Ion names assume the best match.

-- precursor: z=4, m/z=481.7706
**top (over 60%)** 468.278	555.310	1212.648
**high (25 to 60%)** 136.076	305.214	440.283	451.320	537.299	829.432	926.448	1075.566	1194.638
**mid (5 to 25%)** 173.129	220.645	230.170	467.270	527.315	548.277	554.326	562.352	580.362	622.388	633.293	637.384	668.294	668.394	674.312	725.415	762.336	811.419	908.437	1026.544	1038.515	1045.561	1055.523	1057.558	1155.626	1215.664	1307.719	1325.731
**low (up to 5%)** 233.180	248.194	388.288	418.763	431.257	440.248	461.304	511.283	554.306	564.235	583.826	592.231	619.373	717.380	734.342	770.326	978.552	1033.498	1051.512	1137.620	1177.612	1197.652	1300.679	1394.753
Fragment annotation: none
Candidate: unidentified
Precursor neutral mass: 1923.053 Da

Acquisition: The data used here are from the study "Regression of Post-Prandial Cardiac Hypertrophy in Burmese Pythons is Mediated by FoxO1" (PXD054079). This sample is of Python bivittatus origin. The sample: material: heart ventricle tissue; mixed: pooled feeding timepoints (TMT multiplex). The peptides come from proteins digested with trypsin. Spectrometer: Q Exactive HF-X. Note that fragments of known charge are reported as if singly charged.